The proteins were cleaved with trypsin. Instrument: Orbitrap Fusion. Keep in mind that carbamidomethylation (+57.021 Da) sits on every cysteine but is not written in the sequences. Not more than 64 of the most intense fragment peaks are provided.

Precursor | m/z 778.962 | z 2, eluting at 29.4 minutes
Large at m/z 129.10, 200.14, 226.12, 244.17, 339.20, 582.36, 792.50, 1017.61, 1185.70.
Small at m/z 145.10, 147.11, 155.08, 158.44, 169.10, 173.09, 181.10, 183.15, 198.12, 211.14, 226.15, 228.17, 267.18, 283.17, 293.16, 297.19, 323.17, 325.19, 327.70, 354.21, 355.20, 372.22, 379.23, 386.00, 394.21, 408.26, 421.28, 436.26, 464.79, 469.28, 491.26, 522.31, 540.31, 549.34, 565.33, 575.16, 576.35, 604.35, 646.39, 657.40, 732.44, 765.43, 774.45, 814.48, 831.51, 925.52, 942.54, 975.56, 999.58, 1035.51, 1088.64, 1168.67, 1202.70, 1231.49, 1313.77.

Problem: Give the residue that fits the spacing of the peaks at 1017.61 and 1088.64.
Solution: A residue mass of 71.04, that of alanine (A), matches the observed gap of 71.03.

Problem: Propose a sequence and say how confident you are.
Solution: ATAKPAPQPLPLQPK - 99%

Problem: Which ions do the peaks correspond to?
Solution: y1-H2O 129.10, b12 1185.70, y5 582.36, AK internal 200.14, y9 1017.61, y7 792.50, y2 244.17, b3-H2O 226.12, QPL internal 339.20, PQPL internal 436.26, b2-H2O 155.08, PLPLQ internal 549.34, PL internal 211.14, PAPQ internal 394.21, b8 765.43, PAPQPL internal 604.35, b4-H2O 354.21, b4-NH3 355.20, b10 975.56, PL-CO internal 183.15, y10 1088.64, b6 540.31, y2-H2O 226.15, y1 147.11, b13 1313.77, y12^2 657.40, PLPL internal 421.28, b12-NH3 1168.67, y5-NH3 565.33, b4 372.22, PA internal 169.10, PQP internal 323.17, PQPLPL internal 646.39, AKP internal 297.19, b5 469.28, b6-H2O 522.31, PAPQP internal 491.26, b2 173.09, a2 145.10

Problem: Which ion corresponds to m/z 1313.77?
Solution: At m/z 1313.77 the ion is b13, which denotes the first 13 residues (ATAKPAPQPLPLQ), charge 1+.